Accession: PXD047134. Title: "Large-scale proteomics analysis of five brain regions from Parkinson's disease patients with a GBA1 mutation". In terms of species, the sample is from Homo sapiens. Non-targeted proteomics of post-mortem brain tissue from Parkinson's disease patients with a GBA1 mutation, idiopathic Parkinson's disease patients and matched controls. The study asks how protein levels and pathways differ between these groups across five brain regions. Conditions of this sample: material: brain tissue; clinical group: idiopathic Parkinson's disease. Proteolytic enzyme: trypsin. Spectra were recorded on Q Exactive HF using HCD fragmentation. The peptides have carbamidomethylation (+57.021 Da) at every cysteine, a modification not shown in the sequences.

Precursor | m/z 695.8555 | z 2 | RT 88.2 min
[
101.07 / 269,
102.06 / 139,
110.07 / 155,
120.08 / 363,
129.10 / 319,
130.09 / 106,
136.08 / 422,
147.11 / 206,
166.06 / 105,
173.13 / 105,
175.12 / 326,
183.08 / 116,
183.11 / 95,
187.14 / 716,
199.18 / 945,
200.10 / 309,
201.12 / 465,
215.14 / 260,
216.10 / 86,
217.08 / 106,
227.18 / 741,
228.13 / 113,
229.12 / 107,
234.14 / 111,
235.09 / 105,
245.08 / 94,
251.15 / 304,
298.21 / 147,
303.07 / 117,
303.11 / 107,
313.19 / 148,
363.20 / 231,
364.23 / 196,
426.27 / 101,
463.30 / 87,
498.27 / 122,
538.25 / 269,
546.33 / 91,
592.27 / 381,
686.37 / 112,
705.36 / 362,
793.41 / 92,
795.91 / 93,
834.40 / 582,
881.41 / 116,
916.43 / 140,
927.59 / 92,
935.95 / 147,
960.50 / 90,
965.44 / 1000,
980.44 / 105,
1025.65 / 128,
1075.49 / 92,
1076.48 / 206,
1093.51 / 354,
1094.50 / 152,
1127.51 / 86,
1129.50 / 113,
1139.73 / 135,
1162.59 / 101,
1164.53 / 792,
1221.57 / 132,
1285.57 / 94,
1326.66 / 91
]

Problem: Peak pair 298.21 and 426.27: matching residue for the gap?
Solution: Here the gap is 128.06, a match for glutamine (Q) with its residue mass of 128.06.

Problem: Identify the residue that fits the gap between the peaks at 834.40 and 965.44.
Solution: The match is methionine (M): gap 131.04, residue mass 131.04.

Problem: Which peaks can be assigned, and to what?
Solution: [(175.12, "y(1)"), (363.20, "y(3)"), (592.27, "y(5)"), (705.36, "y(6)"), (834.40, "y(7)"), (965.44, "y(8)"), (1164.53, "y(10)"), (227.18, "b(2)"), (298.21, "b(3)"), (426.27, "b(4)"), (1075.49, "y(9)-H2O"), (1076.48, "y(9)-NH3"), (538.25, "y(9)-H2O++"), (199.18, "a(2)"), (200.10, "internal AQ"), (228.13, "internal IN"), (313.19, "internal LAQ"), (101.07, "immonium Q"), (102.06, "immonium E")]

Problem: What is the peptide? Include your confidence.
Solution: LLAQMEINDSTR - very high, 99%

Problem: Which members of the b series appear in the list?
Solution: b2, b3 and b4.